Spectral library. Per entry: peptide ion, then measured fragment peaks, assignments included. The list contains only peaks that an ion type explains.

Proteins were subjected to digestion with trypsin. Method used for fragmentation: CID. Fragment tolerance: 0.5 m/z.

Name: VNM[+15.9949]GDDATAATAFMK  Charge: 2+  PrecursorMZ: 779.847
278.21 5 y2
361.29 13 b3
425.32 16 y3
496.31 25 y4
497.38 5 y4 isotope
533.28 10 b5
597.38 38 y5
598.42 6 y5 isotope
631.29 9 b6-NH3
648.29 12 b6
664.53 29 y13-H2O²⁺
668.44 40 y6
669.43 9 y6 isotope
673.55 88 y13²⁺
701.43 7 b7-H2O
702.36 11 b7-NH3
719.40 10 b7
730.58 69 y14²⁺
739.41 100 y7
740.50 16 y7 isotope
771.07 9 parent-H2O²⁺
840.56 61 y8
841.55 15 y8 isotope
873.54 8 b9-H2O
891.42 8 b9
911.56 42 y9
912.56 14 y9 isotope
945.48 7 b10-NH3
962.46 5 b10
1026.59 35 y10
1027.69 19 y10 isotope
1046.50 7 b11-NH3
1116.59 9 b12-H2O
1134.65 7 b12
1141.63 11 y11
1142.75 6 y11 isotope
1198.66 59 y12
1199.65 28 y12 isotope
1281.64 5 b13
1282.73 5 b13 isotope
1345.69 13 y13
1346.83 9 y13 isotope
1412.63 5 b14
Certainty: 99%